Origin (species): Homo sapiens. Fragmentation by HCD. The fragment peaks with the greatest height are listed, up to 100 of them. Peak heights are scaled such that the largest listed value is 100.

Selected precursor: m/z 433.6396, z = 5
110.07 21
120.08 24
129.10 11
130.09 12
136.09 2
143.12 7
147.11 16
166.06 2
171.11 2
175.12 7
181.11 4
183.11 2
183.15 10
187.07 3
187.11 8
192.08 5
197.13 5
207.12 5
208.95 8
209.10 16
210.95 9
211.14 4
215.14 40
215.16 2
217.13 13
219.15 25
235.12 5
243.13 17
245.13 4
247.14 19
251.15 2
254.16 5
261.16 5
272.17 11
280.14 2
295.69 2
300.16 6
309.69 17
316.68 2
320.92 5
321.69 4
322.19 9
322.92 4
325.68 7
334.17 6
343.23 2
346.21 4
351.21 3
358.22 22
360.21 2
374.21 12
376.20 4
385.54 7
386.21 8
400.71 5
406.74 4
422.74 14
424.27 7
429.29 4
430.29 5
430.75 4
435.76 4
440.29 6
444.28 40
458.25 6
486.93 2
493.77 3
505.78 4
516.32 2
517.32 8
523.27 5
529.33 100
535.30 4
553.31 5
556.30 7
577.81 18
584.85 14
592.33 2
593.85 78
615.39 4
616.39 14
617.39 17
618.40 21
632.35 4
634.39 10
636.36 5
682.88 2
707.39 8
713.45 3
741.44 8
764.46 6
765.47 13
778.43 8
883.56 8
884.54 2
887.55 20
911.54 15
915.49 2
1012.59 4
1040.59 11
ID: AHLPHPFPLPAAHAALHNPR
Probability: 99%
Not ruled out: none close
Modifications: none
Calculated monoisotopic mass: 2163.1602 Da
Bonds covered: 14 of 19
Order not shown by the fragments: A1-H2, P4-H5, P6-F7, P8-L9, P10-A11
Identified fragments: immonium H at 110.07; immonium F at 120.08; y1 at 175.12; a2 at 181.11; b2 at 209.10; y2-H2O at 254.16; y2 at 272.17; b3 at 322.19; y11^3 at 385.54; y3 at 386.21; b7^2 at 400.71; y8^2 at 458.25; y9^2 at 493.77; b9^2 at 505.78; y4 at 523.27; b5 at 556.30; y11^2 at 577.81; y5 at 636.36; y13^2 at 682.88; y6 at 707.39; y7 at 778.43; y8 at 915.49